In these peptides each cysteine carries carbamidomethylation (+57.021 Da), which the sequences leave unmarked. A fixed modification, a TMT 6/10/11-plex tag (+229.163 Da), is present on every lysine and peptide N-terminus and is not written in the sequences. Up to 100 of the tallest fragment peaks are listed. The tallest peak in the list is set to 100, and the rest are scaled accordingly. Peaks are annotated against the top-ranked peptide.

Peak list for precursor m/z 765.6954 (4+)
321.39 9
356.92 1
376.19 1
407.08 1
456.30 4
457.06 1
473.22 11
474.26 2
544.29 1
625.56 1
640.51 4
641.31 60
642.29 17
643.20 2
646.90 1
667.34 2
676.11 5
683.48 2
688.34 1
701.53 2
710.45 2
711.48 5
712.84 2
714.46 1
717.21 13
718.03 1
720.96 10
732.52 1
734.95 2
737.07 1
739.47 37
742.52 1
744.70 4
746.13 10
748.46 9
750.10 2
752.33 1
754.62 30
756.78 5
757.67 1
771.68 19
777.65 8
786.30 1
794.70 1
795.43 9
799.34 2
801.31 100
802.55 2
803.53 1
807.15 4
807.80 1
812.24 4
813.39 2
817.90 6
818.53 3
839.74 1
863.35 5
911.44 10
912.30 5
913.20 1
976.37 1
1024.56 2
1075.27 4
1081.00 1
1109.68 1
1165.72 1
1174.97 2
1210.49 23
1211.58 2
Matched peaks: 473.22 -> y2 +PK, 641.31 -> y4 +PA, 321.39 -> y4^2, 1075.27 -> y17^2, 717.21 -> y17^3, 750.10 -> y18^3 +V, 812.24 -> b5, 911.44 -> b6 +V, 817.90 -> b11^2, 1210.49 -> b19^2, 795.43 -> b5-17, 474.26 -> y2 M+1, 642.29 -> y4 M+1, 813.39 -> b5 M+1, 912.30 -> b6 M+1
Candidate: IPENEVPTPAKPVTDLTSAPAPK, near certain
Modifications: only the fixed ones | Error: +0.1 ppm | Explained intensity: 36% | Bonds covered: 5 of 22 | Source protein: Intersectin-1 (Itsn1, Q9Z0R4) | Protein positions: 797-819 | Neutral mass: 3058.752 Da

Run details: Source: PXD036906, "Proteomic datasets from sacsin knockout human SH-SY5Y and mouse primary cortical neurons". The biological source of the sample is Mus musculus. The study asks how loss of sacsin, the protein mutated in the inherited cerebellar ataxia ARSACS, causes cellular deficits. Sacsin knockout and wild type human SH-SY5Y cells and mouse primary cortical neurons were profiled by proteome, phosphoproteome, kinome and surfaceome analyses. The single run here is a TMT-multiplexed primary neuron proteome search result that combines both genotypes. Proteins were digested with trypsin. Which fragmentation method? CID. Expect fragment mass errors of up to 0.5 m/z.